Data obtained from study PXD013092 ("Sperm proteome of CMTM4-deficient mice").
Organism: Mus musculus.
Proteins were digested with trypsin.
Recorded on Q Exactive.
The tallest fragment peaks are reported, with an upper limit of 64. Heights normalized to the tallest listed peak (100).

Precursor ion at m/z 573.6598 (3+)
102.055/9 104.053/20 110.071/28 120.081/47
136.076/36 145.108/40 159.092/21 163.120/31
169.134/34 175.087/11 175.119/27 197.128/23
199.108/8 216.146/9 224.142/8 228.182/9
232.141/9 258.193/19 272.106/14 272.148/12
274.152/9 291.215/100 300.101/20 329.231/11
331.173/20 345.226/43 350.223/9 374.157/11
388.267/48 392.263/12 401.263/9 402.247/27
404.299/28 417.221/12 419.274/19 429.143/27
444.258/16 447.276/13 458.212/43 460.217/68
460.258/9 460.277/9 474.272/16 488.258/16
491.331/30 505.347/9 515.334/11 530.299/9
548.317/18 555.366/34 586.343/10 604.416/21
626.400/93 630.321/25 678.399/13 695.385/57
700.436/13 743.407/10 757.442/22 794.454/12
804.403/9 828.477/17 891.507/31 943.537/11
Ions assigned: y1 (291.215), y2 (419.274), y3 (548.317), y4 (695.385), y5 (794.454), y6 (891.507), b1 (232.141), b2 (345.226), b4 (555.366), b5 (626.400), b6 (757.442), b7 (828.477), y2-H2O (401.263), y2-NH3 (402.247), Imm-E (102.055), Imm-M (104.053), Imm-F (120.081), intact tag (145.108)
Proposed sequence: (itraq4)-SIPLAMAPVFEQK(itraq4) (near certain)
Modified residues: an iTRAQ 4-plex tag on the N-terminus and an iTRAQ 4-plex tag on K13
Molecular formula: C74[13C]6H131N17[15N]2O20S
Error: -6.1 ppm
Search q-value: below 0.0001
Source protein: Coatomer subunit gamma-2 (Copg2, Q9QXK3)
Order not fixed by the main ion series: P3-L4